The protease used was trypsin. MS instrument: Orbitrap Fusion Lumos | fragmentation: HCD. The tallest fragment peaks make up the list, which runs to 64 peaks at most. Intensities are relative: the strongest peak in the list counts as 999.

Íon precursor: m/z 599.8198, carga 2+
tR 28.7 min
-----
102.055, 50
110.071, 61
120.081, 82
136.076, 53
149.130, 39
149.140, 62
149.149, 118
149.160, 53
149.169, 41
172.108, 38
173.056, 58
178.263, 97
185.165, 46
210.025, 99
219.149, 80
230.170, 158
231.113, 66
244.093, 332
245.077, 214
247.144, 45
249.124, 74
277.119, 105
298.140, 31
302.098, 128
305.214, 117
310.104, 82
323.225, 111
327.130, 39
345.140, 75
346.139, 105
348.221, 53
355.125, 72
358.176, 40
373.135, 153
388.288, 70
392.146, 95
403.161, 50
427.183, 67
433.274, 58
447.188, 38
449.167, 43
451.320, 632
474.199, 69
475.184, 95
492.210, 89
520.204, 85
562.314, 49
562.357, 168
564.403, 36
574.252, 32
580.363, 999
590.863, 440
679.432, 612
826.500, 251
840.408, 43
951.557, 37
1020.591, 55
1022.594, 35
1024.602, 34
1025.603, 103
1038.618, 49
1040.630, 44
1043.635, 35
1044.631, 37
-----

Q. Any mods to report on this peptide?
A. Yes. To be listed: a TMTpro tag on K8.

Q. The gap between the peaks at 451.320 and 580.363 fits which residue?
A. Peak-to-peak difference 129.043; matches glutamate (E), residue mass 129.043.

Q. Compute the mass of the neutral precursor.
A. (m/z − 1.00728) × 2 = 1197.625 Da.

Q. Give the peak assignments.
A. y1 +K(+304.21) = 451.320 | y2 +E = 580.363 | y3 +V = 679.432 | y4 +F = 826.500 | b3 +AGD = 244.093 | b4 +E = 373.135 | b5 +F = 520.204 | y2-H2O = 562.357 | b4-H2O = 355.125 | a4 = 345.140 | a5 = 492.210 | internal-GD = 173.056 | internal-FV-CO = 219.149 | internal-DE = 245.077 | internal-FV = 247.144 | internal-EF-CO = 249.124 | internal-EF = 277.119 | internal-GDE = 302.098 | internal-DEF = 392.146 | internal-GDEF = 449.167 | E immonium = 102.055 | F immonium = 120.081 | tag ion = 305.214

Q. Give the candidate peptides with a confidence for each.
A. AGDEFVEK(+304.21) (almost certain)

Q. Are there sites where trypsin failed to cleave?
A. No.

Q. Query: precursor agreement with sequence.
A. The error is +4.0 ppm relative to the theoretical m/z of 599.8174.